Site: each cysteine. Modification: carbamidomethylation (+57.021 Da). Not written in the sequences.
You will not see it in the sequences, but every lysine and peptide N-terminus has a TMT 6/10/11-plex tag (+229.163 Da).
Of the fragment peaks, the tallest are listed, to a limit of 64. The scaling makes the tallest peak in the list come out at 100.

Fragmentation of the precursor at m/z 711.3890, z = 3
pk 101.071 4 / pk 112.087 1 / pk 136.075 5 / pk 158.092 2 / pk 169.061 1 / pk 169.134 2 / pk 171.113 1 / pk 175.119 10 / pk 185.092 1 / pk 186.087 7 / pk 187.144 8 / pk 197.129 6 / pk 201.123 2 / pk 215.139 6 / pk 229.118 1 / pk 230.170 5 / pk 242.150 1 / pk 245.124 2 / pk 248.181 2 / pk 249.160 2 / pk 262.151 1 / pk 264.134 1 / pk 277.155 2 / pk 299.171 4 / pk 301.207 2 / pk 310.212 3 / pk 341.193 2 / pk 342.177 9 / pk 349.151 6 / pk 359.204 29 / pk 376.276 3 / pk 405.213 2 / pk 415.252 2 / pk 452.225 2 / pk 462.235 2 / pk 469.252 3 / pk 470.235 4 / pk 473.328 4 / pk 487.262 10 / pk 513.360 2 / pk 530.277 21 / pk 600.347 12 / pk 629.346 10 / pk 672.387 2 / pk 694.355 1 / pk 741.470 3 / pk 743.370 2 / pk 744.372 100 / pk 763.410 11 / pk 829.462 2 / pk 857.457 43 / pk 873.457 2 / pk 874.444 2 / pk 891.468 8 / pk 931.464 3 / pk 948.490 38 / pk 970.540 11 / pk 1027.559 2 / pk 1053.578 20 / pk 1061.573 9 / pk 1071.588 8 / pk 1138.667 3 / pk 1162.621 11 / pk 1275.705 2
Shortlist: {"ANDVDILTIGQYLQPSR": "99%"}
Intensity explained: 93%
Cleavages seen: 16 of 16
Protein: Lipoyl synthase (lipA, P65285)
Location: 227-243
Taxon: Staphylococcus aureus
Measured neutral mass: 2131.145 Da
Order taken from the database: none
Interpreted peaks: 744.37 -> b5 | 857.46 -> b6 | 948.49 -> y8 | 359.20 -> y3 | 530.28 -> b3 | 1053.58 -> b8-H2O | 600.35 -> y5 | 970.54 -> b7 | 763.41 -> y6 | 1162.62 -> y10 | 629.35 -> b4 | 487.26 -> y4 | 175.12 -> y1 | 1061.57 -> y9 | 342.18 -> y3-NH3 | 1071.59 -> b8 | 187.14 -> int LT-CO | 891.47 -> y7 | 186.09 -> int GQ | 215.14 -> int LT | 349.15 -> int GQY | 197.13 -> int LT-H2O | 230.17 -> tag ion | 136.08 -> Y immonium | 101.07 -> Q immonium | 470.24 -> y4-NH3 | 299.17 -> int IGQ | 931.46 -> y8-NH3 | 469.25 -> y4-H2O | 829.46 -> a6 | 201.12 -> int DI-CO | 462.24 -> int IGQY | 245.12 -> y2-NH3 | 341.19 -> y3-H2O | 405.21 -> int QYL | 249.16 -> int YL-CO | 1275.71 -> y11 | 301.21 -> b1 | 415.25 -> b2 | 874.44 -> y7-NH3 | 158.09 -> y1-NH3 | 873.46 -> y7-H2O | 277.16 -> int YL | 171.11 -> int IG | 112.09 -> R-NH3 immonium | 262.15 -> y2 | 185.09 -> int PS | 242.15 -> int LQ | 229.12 -> int DI

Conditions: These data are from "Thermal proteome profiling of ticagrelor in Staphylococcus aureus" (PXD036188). The sample was taken from Staphylococcus aureus. Sample conditions: tmt mix: ticagrelor doses and temperatures (2D thermal proteome profiling). The proteins underwent trypsin digestion. The mass spectrometer was Q Exactive.